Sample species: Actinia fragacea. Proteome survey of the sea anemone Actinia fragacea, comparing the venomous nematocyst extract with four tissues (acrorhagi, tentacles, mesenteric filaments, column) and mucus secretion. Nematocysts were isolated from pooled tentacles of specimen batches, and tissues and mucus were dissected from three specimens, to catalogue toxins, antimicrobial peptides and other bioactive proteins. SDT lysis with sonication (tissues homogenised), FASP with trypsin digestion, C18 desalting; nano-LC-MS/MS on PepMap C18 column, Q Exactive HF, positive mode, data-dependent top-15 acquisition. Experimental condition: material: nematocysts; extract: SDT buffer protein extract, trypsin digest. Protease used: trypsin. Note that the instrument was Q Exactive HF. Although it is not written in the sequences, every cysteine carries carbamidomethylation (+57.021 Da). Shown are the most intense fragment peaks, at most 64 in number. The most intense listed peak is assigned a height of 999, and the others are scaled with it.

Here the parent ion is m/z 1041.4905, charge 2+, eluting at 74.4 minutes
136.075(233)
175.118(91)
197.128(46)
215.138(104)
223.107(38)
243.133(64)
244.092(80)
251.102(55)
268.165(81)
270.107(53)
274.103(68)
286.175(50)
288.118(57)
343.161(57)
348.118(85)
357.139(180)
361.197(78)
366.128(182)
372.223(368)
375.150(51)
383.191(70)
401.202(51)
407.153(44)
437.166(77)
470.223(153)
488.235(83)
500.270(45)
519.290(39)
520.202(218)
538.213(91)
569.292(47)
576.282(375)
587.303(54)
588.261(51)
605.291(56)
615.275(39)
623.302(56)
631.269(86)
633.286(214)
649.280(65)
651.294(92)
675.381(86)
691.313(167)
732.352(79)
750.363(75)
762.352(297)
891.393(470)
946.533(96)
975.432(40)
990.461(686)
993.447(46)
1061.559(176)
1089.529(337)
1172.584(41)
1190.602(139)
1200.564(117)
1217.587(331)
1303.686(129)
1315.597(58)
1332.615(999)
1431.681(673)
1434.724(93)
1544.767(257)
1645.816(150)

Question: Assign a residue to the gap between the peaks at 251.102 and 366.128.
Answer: Gap 115.026: aspartate (D), residue mass 115.027.

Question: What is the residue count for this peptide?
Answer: 18 residues in total.

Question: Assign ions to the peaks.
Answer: 175.12 y1+ +R | 361.20 y2+ +W | 576.28 y4+ +SQ | 691.31 y5+ +D | 762.35 y6+ +A | 891.39 y7+ +E | 990.46 y8+ +V | 1089.53 y9+ +V | 1217.59 y10+ +Q | 1332.62 y11+ +D | 1431.68 y12+ +V | 1544.77 y13+ +L | 1645.82 y14+ +T | 251.10 b2+ +YS | 366.13 b3+ +D | 437.17 b4+ +A | 538.21 b5+ +T | 651.29 b6+ +L | 750.36 b7+ +V | 993.45 b9+ +DQ | 1200.56 y10-NH3+ | 1315.60 y11-NH3+ | 348.12 b3-H2O+ | 520.20 b5-H2O+ | 633.29 b6-H2O+ | 732.35 b7-H2O+ | 975.43 b9-H2O+ | 223.11 a2+ | 623.30 a6+ | 197.13 int. TL-H2O | 215.14 int. TL | 244.09 int. DQ | 268.17 int. ATL-H2O | 270.11 int. DAT-H2O | 274.10 int. SDA | 286.18 int. ATL | 288.12 int. DAT | 343.16 int. VDQ | 375.15 int. SDAT | 401.20 int. DATL | 136.08 imm Y

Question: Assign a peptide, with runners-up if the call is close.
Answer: YSDATLVDQVVEADSQWR 99%